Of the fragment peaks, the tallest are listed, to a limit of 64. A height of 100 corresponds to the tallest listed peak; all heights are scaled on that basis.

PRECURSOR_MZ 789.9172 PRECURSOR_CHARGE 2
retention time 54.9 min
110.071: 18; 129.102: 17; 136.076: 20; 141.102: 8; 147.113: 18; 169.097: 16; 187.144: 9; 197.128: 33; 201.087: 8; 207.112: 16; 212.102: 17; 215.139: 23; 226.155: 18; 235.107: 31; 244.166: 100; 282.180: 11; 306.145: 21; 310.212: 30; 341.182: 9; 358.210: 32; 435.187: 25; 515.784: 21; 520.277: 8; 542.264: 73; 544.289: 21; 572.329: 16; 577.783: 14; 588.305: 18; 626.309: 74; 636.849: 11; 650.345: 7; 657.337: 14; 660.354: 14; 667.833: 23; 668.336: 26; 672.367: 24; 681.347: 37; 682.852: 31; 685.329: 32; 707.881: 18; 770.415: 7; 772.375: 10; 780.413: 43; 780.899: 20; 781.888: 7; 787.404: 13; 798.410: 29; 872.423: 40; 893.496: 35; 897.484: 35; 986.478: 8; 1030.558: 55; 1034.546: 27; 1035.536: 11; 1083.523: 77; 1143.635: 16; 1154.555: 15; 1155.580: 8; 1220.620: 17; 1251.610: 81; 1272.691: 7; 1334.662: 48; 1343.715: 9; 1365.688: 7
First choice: ITLPAPNPDHVGGYK 0.99
Modified residues: none
Elemental formula: C72H111N19O21
Theoretical neutral mass: 1577.8202 Da
Error: -0.2 ppm
Matched intensity: 37%
Backbone bonds with an ion: 7 of 14
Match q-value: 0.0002
Protein: Electrogenic aspartate/glutamate antiporter SLC25A13, mitochondrial (Slc25a13, F1LZW6)
Protein's organism: Rattus norvegicus
What each peak is:
| m/z | ion |
|---|---|
| 110.071 | Imm-H |
| 129.102 | y1-H2O |
| 136.076 | Imm-Y |
| 147.113 | y1 |
| 187.144 | a2 |
| 197.128 | b2-H2O |
| 215.139 | b2 |
| 282.180 | int LPA |
| 310.212 | b3-H2O |
| 542.264 | y10++ |
| 577.783 | y11++ |
| 626.309 | y12++ |
| 682.852 | y13++ |
| 872.423 | y8 |
| 986.478 | y9 |
| 1083.523 | y10 |
| 1154.555 | y11 |
| 1251.610 | y12 |
Likely interfering peptide: YAAELHLVHWNPK/2 at m/z 789.41, with b2 235.107, y2 244.166, b3 306.145, y3 358.210, b4 435.187, y4 544.289, y5 681.347, b6 685.329, y6 780.413, b7 798.410, y7 893.496, b8 897.484, y8 1030.558, b9 1034.546, y9 1143.635, b10 1220.620, y10 1272.691, b11 1334.662, y11 1343.715

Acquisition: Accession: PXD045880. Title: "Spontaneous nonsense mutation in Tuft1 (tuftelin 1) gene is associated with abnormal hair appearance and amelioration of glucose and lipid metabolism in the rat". The sample derives from Rattus norvegicus. Liver powder solubilised in 1% SDS, reduced with TCEP, alkylated with MMTS, SP4 cleanup, Lys-C/trypsin digestion, C18 desalting; 50 cm C18 nanoLC, 120 min gradient, Orbitrap Exploris 480 DDA with FAIMS (-40/-60 V). Experimental condition: strain: BXH6 recombinant inbred; material: liver; genotype: Tuft1 nonsense mutant. The protein sample was treated with trypsin for digestion. MS/MS on Orbitrap Exploris 480, fragmentation by HCD.